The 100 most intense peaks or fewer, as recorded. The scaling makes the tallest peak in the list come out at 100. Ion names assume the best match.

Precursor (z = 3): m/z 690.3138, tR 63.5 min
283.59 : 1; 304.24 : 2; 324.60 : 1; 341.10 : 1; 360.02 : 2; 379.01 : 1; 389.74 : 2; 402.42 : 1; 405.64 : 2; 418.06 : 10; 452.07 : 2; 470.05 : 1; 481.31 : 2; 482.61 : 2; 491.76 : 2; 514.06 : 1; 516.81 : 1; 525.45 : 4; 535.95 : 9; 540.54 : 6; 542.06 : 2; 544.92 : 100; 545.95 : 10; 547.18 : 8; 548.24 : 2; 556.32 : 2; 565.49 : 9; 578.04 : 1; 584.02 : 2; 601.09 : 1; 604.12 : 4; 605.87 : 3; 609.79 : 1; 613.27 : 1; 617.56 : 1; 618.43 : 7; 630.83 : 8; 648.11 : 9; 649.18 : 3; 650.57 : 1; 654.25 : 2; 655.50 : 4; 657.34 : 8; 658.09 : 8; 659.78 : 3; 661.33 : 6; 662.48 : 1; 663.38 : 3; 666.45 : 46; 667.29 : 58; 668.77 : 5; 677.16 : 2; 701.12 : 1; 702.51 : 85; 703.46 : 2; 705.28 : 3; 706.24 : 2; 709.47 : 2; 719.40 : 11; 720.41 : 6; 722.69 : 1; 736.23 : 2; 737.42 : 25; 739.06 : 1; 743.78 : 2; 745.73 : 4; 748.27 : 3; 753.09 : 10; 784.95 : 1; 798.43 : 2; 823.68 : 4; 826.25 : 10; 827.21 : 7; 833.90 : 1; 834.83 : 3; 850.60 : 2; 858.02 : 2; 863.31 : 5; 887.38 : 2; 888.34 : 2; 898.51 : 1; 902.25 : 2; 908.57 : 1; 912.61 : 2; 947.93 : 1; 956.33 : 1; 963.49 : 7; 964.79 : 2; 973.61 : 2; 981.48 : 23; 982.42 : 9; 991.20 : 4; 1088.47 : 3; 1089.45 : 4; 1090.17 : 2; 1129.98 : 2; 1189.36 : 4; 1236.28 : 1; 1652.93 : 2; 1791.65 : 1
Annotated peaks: 304.24: y2, 748.27: y6, 863.31: y7, 1088.47: y9, 544.92: y9++, 618.43: y10++, 667.29: y11++, 702.51: y12++, 753.09: y13++, 826.25: y14++, 418.06: b4, 565.49: b5, 666.45: b6, 737.42: b7, 981.48: b9, 535.95: y9-H2O++, 719.40: b7-H2O, 963.49: b9-H2O, 720.41: b7-H2O isotope, 982.42: b9 isotope
Sequences that fit:
1. SC[Carbamidomethyl]GLFTAPFPQDSDELER | 99%
Mods: carbamidomethylation on C2 | Chemical formula: C89H133N23O32S | Theoretical neutral mass: 2067.9208 Da | Share of listed intensity explained: 67% | Bonds covered: 9 of 17 | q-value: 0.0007 | Measured neutral mass: 2067.920 Da

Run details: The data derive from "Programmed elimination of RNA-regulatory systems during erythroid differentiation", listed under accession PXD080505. The study covers Homo sapiens and Mus musculus. Conditions of this sample: material: sorted blood reticulocytes; method: TMT multiplexed, SPS-MS3 with FAIMS; fraction: BPRP fraction 07. The digest was prepared with trypsin. Fragmentation used: CID. Fragment masses are of low resolution, good to about 0.5 m/z.